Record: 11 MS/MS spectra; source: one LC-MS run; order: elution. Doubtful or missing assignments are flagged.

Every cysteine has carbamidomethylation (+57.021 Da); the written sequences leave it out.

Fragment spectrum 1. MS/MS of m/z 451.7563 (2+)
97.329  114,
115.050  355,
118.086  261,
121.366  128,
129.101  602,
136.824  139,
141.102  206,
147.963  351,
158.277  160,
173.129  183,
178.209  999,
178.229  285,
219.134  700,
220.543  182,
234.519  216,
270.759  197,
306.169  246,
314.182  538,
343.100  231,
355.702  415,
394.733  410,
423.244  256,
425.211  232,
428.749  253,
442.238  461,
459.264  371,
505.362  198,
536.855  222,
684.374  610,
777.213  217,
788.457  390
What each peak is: y1 at 118.086, y2 at 219.134, b3 at 314.182, b4 at 442.238, b5 at 684.374, b4-NH3 at 425.211
Candidate: KGQQK(+114.04)TV
How sure: 99%

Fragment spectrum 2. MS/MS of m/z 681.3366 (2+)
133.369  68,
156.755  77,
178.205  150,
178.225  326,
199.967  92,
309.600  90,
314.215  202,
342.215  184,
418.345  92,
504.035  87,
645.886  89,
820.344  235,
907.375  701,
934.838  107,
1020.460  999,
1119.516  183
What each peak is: y7 at 820.344, y8 at 907.375, y9 at 1020.460, b2 at 342.215, a2 at 314.215
Candidate: K(+114.04)VLSGQDTEDR
How sure: 90%

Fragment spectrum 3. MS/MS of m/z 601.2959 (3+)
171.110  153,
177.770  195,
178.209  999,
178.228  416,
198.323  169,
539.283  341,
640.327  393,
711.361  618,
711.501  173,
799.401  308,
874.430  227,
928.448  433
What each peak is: y4 at 539.283, y5 at 640.327, y6 at 711.361, y7 at 874.430, b8 at 799.401, b9 at 928.448
Candidate: KGK(+114.04)ADGGAEYATYQTK
How sure: 65%
Could also be: K(+114.04)GKADGGAEYATYQTK (20%)
Too few site-determining ions to place the modification firmly.

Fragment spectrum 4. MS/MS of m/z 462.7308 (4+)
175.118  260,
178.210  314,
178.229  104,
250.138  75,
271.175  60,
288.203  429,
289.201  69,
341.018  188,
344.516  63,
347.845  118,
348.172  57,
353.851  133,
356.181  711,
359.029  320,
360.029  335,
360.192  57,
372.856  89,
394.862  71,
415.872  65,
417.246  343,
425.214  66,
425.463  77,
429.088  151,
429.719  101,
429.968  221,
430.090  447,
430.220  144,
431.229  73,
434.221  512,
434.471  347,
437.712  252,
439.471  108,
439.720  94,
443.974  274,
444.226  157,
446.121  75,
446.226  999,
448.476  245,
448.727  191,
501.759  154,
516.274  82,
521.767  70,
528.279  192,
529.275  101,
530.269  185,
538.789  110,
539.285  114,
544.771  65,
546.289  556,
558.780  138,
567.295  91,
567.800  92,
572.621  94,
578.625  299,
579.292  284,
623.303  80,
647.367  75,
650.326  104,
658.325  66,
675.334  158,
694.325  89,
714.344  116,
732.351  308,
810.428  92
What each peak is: y1 at 175.118, y2 at 288.203, y3 at 417.246, y4 at 546.289, y5 at 675.334, y6 at 732.351, b4²⁺ at 250.138, b6²⁺ at 356.181, b7²⁺ at 437.712, b8²⁺ at 558.780, b8³⁺ at 372.856, y2-NH3 at 271.175, y4-H2O at 528.279, y6-H2O at 714.344, b6-NH3 at 694.325
Candidate: RGERPDYK(+114.04)GEEELR
How sure: 99%

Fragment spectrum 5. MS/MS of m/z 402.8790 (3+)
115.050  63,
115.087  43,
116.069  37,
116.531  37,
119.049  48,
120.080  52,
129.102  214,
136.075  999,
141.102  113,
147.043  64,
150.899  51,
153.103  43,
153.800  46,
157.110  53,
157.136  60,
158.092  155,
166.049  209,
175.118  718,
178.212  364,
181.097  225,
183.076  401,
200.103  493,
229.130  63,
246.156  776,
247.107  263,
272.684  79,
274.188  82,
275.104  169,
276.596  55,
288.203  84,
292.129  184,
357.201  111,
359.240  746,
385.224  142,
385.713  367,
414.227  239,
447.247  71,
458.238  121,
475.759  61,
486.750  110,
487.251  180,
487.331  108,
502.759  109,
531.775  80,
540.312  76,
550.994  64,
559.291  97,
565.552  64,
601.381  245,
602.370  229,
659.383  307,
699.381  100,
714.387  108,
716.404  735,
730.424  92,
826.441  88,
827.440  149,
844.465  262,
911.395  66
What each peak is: y1 at 175.118, y2 at 246.156, y3 at 359.240, y4 at 601.381, y5 at 716.404, y6 at 844.465, b2 at 200.103, y1-H2O at 157.110, y1-NH3 at 158.092, y2-NH3 at 229.130, y5-NH3 at 699.381, y6-NH3 at 827.440, y8-H2O²⁺ at 559.291, b2-NH3 at 183.076, int QY at 292.129, Y immonium at 136.075
Candidate: AQYQDK(+114.04)LAR
How sure: 99%

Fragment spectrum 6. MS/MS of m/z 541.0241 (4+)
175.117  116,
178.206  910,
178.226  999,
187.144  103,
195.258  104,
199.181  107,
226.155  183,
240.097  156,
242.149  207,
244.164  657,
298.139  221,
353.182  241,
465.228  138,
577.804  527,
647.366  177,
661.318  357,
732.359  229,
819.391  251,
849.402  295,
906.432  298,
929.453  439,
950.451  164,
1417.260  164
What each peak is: y1 at 175.117, y4 at 661.318, y5 at 732.359, y6 at 819.391, y7 at 906.432, b2 at 242.149, b3-NH3 at 353.182
Candidate: LQQLKDETGELSSADEK(+114.04)R
How sure: 90%

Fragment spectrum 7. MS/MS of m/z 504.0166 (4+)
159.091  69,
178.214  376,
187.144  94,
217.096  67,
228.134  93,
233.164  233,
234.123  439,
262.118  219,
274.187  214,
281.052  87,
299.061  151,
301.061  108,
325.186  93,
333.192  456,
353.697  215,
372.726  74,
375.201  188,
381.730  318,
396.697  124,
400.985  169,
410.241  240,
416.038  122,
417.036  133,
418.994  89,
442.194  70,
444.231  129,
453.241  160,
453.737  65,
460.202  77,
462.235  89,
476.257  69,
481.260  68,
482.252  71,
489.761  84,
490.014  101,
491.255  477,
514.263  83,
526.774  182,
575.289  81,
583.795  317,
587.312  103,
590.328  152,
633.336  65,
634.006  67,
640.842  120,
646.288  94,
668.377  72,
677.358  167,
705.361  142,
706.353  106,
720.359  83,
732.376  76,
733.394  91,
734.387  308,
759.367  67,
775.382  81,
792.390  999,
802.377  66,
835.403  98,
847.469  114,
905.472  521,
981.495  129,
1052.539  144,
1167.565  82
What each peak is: y2 at 333.192, y3 at 462.235, y4 at 590.328, y5 at 705.361, y6 at 792.390, y6²⁺ at 396.697, y7 at 905.472, y7²⁺ at 453.241, y8 at 1052.539, y8²⁺ at 526.774, y9²⁺ at 583.795, y11³⁺ at 476.257, b4 at 587.312, b5 at 734.387, b6 at 847.469, b7²⁺ at 481.260, y3-H2O at 444.231, y9-NH3²⁺ at 575.289, b3-NH3²⁺ at 228.134, int NF-CO at 234.123, int NF at 262.118, int FIN at 375.201, int SDKE at 460.202, int K(+114.04)KDF at 633.336, W immonium at 159.091
Candidate: TK(+114.04)KDFINFISDKEWK
How sure: 55%
Could also be: TKK(+114.04)DFINFISDKEWK (40%)
Too few site-determining ions to place the modification firmly.

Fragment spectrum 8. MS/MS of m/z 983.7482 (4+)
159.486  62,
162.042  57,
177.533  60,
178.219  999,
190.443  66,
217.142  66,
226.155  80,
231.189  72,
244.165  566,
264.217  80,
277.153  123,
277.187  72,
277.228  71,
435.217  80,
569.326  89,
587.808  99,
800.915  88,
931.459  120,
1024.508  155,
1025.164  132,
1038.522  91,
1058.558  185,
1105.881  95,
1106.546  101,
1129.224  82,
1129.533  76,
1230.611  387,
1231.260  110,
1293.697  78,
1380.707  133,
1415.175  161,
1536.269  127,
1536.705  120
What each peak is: y2 at 244.165, y5 at 569.326, y10²⁺ at 587.808, y19²⁺ at 1106.546, y28²⁺ at 1536.269, y28³⁺ at 1024.508, b2 at 277.153, b4 at 435.217, y2-H2O at 226.155
Candidate: LYSALAK(+114.04)TLNSSAASQHPEYLVSPDPEHLEPIDPK
How sure: 60%
Could also be: something unlisted (40%)

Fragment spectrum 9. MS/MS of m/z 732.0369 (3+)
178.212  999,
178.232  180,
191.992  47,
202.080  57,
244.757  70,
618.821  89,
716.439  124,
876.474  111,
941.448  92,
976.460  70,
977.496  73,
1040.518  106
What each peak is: y5 at 716.439, y6 at 876.474, b8 at 941.448, b9 at 1040.518, y9-NH3²⁺ at 618.821
Candidate: ELNARPMEVFMCSVLK(+114.04)R
How sure: 90%

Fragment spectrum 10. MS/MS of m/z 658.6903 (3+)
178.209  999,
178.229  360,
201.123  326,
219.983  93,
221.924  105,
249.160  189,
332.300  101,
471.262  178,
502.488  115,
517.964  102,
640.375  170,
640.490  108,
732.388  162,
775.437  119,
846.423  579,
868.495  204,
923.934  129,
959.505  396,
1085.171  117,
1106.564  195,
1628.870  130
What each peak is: y6 at 732.388, y7 at 846.423, y8 at 959.505, y9 at 1106.564, b3 at 471.262, b7 at 868.495, a2 at 201.123
Candidate: DLK(+114.04)LGNLFLNEDLEVK
How sure: 90%

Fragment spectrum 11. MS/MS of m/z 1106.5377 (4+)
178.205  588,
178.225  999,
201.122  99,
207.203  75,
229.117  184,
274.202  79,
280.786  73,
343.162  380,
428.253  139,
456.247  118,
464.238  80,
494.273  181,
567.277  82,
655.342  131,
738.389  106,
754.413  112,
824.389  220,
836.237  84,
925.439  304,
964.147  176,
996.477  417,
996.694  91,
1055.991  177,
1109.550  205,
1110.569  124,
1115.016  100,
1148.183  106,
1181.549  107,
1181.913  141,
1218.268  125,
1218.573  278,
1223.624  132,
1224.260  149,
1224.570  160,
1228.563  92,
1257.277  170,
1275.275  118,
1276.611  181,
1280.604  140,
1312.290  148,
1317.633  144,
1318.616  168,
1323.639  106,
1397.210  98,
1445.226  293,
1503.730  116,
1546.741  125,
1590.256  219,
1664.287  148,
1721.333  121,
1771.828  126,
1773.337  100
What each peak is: y4 at 494.273, y8 at 824.389, y9 at 925.439, y10 at 996.477, y11 at 1109.550, y19²⁺ at 1055.991, y25²⁺ at 1445.226, y34³⁺ at 1280.604, b2 at 229.117, b3 at 343.162, b4 at 456.247, b6 at 655.342, b7 at 754.413, b5-NH3 at 567.277, a2 at 201.122, a4 at 428.253
Candidate: VENLQAVQTDFSSDPLQK(+114.04)VVCFNHDNTLLATGGTDGYVR
How sure: 90%

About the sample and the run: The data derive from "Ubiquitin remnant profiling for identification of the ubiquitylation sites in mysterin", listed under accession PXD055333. Sampled organism(s): Homo sapiens. The study maps ubiquitylation sites in the ubiquitin ligase mysterin by ubiquitin remnant (K-ε-GG) profiling. HEK293T cells transiently expressed FLAG-tagged wild-type mysterin or its RING finger, RZ finger, ATPase, or combined mutants, or an empty mock control, each in duplicate. Recorded for this sample: strain: HEK293T; material: cells; genotype: mysterin ATPase mutant (K2426A/K2775A) overexpression; extract: K-ε-GG ubiquitin remnant peptide enrichment. Proteolytic enzyme: trypsin. Acquisition: HCD on Orbitrap Fusion Lumos.